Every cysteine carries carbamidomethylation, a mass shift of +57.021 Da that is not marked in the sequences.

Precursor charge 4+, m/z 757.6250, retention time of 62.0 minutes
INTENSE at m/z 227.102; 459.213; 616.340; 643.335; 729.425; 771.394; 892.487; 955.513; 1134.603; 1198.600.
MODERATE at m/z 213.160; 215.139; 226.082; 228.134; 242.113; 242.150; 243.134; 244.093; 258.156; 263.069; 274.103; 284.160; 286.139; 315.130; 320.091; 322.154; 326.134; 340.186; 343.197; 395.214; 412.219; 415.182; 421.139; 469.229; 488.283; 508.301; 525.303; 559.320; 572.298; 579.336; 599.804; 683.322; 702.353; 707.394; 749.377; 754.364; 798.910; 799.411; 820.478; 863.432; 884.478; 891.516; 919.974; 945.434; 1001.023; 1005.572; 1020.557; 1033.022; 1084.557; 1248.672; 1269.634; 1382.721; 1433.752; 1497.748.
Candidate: GIATSLTGDM[Oxidation]PEIEVDAINEALQALHM[Oxidation]R (0.99)
Mods: oxidation on M10 and oxidation on M27 | Chemical formula: C127H211N35O46S2 | Explained intensity: 67% | Cleavages seen: 17 of 27 | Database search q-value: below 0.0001 | Protein's organism: Aliivibrio salmonicida | Stretches of unproven order: G1-A3, S5-M10, P11-E12, A17-I18, M27-R28
Fragment assignments:
- b(3), 242.15
- y(2)-CH4SO, 258.16
- internal TGD, 274.10
- internal VDA, 286.14
- internal NEA, 315.13
- internal GDM[Oxidation], 320.09
- y(2), 322.15
- internal PEI, 340.19
- b(4), 343.20
- y(3)-CH4SO, 395.21
- b(5)-H2O, 412.22
- internal EVDA, 415.18
- internal TGDM[Oxidation], 421.14
- y(3), 459.21
- internal PEIE, 469.23
- y(4)-CH4SO, 508.30
- b(6)-H2O, 525.30
- y(4), 572.30
- y(5)-CH4SO, 579.34
- y(10)^2, 599.80
- y(5), 643.34
- internal PEIEVD, 683.32
- y(6)-CH4SO, 707.39
- y(13)^2, 749.38
- y(6)-NH3, 754.36
- y(6), 771.39
- y(14)^2, 798.91
- y(14)^2 isotope, 799.41
- y(7)-CH4SO, 820.48
- y(15)^2, 863.43
- y(7), 884.48
- y(8)-CH4SO, 891.52
- y(16)^2, 919.97
- b(10)-H2O, 945.43
- y(8), 955.51
- y(18)-CH4SO^2, 1001.02
- y(9)-CH4SO, 1020.56
- y(18)^2, 1033.02
- y(9), 1084.56
- y(10)-CH4SO, 1134.60
- y(10), 1198.60
- y(12), 1382.72
- y(13)-CH4SO, 1433.75
- y(13), 1497.75

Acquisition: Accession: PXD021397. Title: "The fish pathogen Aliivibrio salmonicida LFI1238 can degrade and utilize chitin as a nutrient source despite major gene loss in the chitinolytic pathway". Species: Aliivibrio salmonicida LFI1238. Conditions of this sample: strain: LFI1238; medium: minimal medium with 1% beta-chitin as sole carbon source; time: mid-exponential phase. Protein cleavage by trypsin. Peptides were fragmented with HCD and the spectra were recorded on Q Exactive.